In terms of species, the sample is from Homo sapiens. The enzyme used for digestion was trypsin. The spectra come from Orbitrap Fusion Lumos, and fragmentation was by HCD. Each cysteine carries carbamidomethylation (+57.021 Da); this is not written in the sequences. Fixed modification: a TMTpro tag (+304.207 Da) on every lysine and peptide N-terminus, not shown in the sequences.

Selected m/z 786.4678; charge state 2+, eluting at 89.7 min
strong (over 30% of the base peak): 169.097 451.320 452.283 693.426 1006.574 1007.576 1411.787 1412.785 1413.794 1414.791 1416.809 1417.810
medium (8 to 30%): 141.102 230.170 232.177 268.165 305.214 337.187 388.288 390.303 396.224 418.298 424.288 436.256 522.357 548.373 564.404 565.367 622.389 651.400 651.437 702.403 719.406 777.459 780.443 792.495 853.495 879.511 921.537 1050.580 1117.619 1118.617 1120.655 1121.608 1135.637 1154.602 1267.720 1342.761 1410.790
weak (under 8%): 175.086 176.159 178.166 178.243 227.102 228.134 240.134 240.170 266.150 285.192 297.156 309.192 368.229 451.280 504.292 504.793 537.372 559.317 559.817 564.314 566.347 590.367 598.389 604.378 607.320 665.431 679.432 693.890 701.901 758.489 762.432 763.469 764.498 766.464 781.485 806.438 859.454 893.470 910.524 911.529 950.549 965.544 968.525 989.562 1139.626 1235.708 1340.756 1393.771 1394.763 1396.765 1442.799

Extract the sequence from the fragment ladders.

The precursor's neutral mass is 1570.921 Da, given m/z 786.4678 and charge 2+.

y series from the C-terminal end, starting value H2O + H+ (19.018):
y1 451.320: +432.302 = K(+304.21)
y2 522.357: +71.037 = A
y3 651.400: +129.043 = E
y4 780.443: +129.043 = E
y5 879.511: +99.068 = V
y6 950.549: +71.038 = A
y7 1007.576: +57.027 = G
y8 1120.655: +113.079 = L/I
Between the last y ion and the whole peptide (MH+): 451.27 = F with the terminal +304.21

b ions read from the N-terminal end; the starting point is a proton (1.007):
b1 452.283: +451.276 = F with the terminal +304.21
b2 565.367: +113.084 = L/I
b3 622.389: +57.022 = G
b4 693.426: +71.037 = A
b5 792.495: +99.069 = V
b6 921.537: +129.042 = E
b7 1050.580: +129.043 = E
b8 1121.608: +71.028 = A
The gap from the last b ion to the whole peptide (MH+, less water) is 432.31, which corresponds to K(+304.21)

So the match is FLGAVEEAK, and its mass works out to 1570.922 Da. The mass differences alone cannot distinguish L from I.

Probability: 99%
Marked peaks: internal GAV (228.134), tag ion (305.214), a1 (424.288), y1 (451.320), b1 (452.283), y7++ (504.292), y7++ isotope (504.793), y2 (522.357), a2 (537.372), b2 (565.367), b3-H2O (604.378), b3 (622.389), y3 (651.400), a4 (665.431), b4 (693.426), y4-H2O (762.432), a5 (764.498), p-H2O++ (777.459), y4 (780.443), b5 (792.495), y5 (879.511), b6 (921.537), y6 (950.549), y7-H2O (989.562), y7 (1007.576), b7 (1050.580), y8 (1120.655), b8 (1121.608)